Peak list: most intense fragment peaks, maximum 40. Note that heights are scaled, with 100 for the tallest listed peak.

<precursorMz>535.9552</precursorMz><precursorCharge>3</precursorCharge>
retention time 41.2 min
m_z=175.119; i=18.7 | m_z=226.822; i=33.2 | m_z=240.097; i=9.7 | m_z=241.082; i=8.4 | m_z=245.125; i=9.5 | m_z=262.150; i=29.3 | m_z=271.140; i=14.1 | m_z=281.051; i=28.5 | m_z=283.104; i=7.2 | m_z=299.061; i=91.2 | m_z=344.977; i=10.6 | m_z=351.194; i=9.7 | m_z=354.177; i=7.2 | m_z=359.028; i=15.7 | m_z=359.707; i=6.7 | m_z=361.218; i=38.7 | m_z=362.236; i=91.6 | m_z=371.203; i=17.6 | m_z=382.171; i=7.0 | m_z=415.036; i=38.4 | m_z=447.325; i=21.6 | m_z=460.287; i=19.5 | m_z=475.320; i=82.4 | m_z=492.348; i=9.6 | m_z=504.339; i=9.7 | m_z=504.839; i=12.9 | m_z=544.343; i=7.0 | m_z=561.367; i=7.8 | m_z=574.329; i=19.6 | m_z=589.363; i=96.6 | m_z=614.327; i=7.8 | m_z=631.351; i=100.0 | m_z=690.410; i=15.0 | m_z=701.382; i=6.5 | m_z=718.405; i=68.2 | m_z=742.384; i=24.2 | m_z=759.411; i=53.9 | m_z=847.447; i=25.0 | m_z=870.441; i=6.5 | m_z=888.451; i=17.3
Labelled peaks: y1 +R 175.119, y2 +S 262.150, y3 +V 361.218, y4 +V 460.287, y5 +N 574.329, y6 +G 631.351, y7 +Q 759.411, y8 +E 888.451, b1 +[+304.2071]-G 362.236, b2 +L 475.320, b3 +N 589.363, b4 +E 718.405, b5 +E 847.447, y2-NH3 245.125, y6-NH3 614.327, y7-NH3 742.384, y7-H2O++ 371.203, y8-H2O 870.441, b4-NH3 701.382, a2 447.325, a3 561.367, a4 690.410, internal GNV 271.140
Proposed sequence: [+304.2071]-GLNEEQGNVVSR (prob. 99%)
Theoretical neutral mass: 1604.8443 Da
Explained intensity: 72%
Neutral mass: 1604.844 Da
Order not shown by the fragments: none

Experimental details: Proteins were proteolysed with trypsin. The spectra were recorded on Orbitrap Fusion Lumos.